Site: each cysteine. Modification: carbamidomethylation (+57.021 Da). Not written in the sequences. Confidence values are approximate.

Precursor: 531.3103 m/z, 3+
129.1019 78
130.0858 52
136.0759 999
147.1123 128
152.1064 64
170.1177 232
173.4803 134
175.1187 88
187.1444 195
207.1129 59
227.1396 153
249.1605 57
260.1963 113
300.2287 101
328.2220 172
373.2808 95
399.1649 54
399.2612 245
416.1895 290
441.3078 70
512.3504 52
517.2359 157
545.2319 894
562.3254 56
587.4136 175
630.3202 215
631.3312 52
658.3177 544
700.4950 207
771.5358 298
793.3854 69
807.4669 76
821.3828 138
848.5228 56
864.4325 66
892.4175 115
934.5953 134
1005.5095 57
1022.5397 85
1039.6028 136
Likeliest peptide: RGSDELYAIK(hib)ILK [high]
Modifications: hydroxyisobutyrylation on K10
Molecular formula: C72H122N18O22
Monoisotopic mass: 1590.8981 Da
Explained intensity: 81%
Backbone bonds with an ion: 9 of 12
Protein: Protein kinase C gamma type (Prkcg, P63318)
Species: Mus musculus
Measured neutral mass: 1590.909 Da
Order taken from the database: R1-D4
Assigned peaks:
129.1019 78 y1-H2O
130.0858 52 y1-NH3
136.0759 999 Y immonium
147.1123 128 y1
152.1064 64 none
170.1177 232 none
173.4803 134 none
175.1187 88 none
187.1444 195 y3^2+
207.1129 59 none
227.1396 153 none
249.1605 57 none
260.1963 113 y2
300.2287 101 internal IK(hib)-CO
328.2220 172 internal IK(hib)
373.2808 95 y3
399.1649 54 b4-NH3
399.2612 245 internal AIK(hib)
416.1895 290 b4
441.3078 70 internal IK(hib)I
512.3504 52 none
517.2359 157 a5
545.2319 894 b5
562.3254 56 internal YAIK(hib)
587.4136 175 y4
630.3202 215 a6
631.3312 52 none
658.3177 544 b6
700.4950 207 y5
771.5358 298 y6
793.3854 69 a7
807.4669 76 none
821.3828 138 b7
848.5228 56 none
864.4325 66 none
892.4175 115 b8
934.5953 134 y7
1005.5095 57 b9
1022.5397 85 none
1039.6028 136 none

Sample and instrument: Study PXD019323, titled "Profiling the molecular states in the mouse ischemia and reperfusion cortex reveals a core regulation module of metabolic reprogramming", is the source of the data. Derived from Mus musculus. Digestion protease: trypsin. Setup: Q Exactive Plus, HCD.